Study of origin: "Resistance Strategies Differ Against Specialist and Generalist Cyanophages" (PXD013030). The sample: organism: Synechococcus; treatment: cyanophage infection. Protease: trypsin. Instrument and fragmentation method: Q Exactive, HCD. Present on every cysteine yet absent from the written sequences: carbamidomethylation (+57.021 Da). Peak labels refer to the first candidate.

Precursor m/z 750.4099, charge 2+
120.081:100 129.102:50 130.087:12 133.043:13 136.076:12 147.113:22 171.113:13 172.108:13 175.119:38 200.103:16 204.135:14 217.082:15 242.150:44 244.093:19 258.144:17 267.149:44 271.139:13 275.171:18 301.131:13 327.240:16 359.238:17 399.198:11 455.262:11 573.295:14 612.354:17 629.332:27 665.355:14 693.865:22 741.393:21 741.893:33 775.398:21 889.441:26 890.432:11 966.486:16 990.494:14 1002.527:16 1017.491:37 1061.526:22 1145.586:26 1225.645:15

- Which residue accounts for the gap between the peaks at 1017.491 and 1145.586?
  Here the gap is 128.095, a match for lysine (K) with its residue mass of 128.095.

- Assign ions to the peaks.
  * 129.102 = y1-H2O
* 130.087 = y1-NH3
* 147.113 = y1
* 171.113 = b2
* 242.150 = b3
* 258.144 = y2-NH3
* 275.171 = y2
* 573.295 = y10 2+
* 665.355 = y12 2+
* 693.865 = y13 2+
* 741.893 = precursor-NH3 2+
* 966.486 = b10-NH3
* 1017.491 = y9
* 1145.586 = y10
* 1225.645 = b12

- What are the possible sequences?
  IGALKEDQAGLEQK 0.99

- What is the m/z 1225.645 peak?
  Assignment for m/z 1225.645: b12, i.e. the first 12 residues (IGALKEDQAGLE), charge 1+.

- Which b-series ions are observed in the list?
  b2, b3 and b12.

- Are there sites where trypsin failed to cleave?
  n = 1; after K5.

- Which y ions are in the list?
  y1, y2, y9, y10, y12 and y13.